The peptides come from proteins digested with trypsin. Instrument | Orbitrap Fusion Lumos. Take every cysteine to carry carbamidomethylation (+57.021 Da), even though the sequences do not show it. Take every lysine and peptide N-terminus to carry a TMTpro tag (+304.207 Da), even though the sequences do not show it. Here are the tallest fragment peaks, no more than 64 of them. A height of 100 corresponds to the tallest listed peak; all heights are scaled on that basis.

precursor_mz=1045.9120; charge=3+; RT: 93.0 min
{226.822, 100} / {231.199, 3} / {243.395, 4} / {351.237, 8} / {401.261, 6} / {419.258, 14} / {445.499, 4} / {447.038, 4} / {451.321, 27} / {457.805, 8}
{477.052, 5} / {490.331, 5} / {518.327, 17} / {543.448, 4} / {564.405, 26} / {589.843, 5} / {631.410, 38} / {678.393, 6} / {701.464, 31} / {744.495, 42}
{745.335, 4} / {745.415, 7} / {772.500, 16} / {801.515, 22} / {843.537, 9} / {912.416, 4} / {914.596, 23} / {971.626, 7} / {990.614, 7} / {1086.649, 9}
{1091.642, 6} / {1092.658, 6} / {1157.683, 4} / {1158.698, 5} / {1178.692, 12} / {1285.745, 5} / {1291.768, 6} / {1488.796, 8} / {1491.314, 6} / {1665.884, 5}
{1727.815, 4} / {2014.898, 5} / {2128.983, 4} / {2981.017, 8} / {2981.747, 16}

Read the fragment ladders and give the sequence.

Taking the precursor at m/z 1045.9120 with its charge of 3+, we get a neutral mass of 3134.714 Da.

In the y series, reading runs from the C-terminus and begins at water plus a proton (19.018):
y1 451.321: +432.303 = K(+304.21)
y2 564.405: +113.084 = L/I
y3 701.464: +137.059 = H
y4 772.500: +71.036 = A
y5 843.537: +71.037 = A
y6 990.614: +147.077 = F
y8 1178.692: +188.078 = a gap that may be G + M, or S + T (this step gives no order)
y9 1291.768: +113.076 = L/I
End of the y ladder to MH+: 1843.95 = a gap, not read here

Here is the b series, read from the N-terminus and starting from a proton (1.007):
b1 419.258: +418.251 = N with the terminal +304.21
b2 518.327: +99.069 = V
b3 631.410: +113.083 = L/I
b4 744.495: +113.085 = L/I
b5 801.515: +57.020 = G
b6 914.596: +113.081 = L/I
b7 971.626: +57.030 = G
b8 1086.649: +115.023 = D
b9 1157.683: +71.034 = A
b10 1285.745: +128.062 = Q

b 1285.745 plus y 1291.768 differs from the neutral mass plus two protons by 559.22 = a gap, not read here

These singly charged ions give only part of the sequence: NVLLGLGDAQ{559.22}L{188.078}FAAHLK. Any L could be I.

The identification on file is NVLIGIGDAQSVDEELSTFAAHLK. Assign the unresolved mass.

Gap 559.22 -> SVDEE (559.213)
Gap 188.078 -> ST (188.080)
Peptide mass: 3134.711 Da (calculated).

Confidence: secure
Fragment matches:
451.321: y1
564.405: y2
701.464: y3
351.237: y3²⁺
772.500: y4
843.537: y5
990.614: y6
1178.692: y8
589.843: y8²⁺
1291.768: y9
419.258: b1
518.327: b2
631.410: b3
744.495: b4
801.515: b5
914.596: b6
971.626: b7
1086.649: b8
1157.683: b9
1285.745: b10
490.331: a2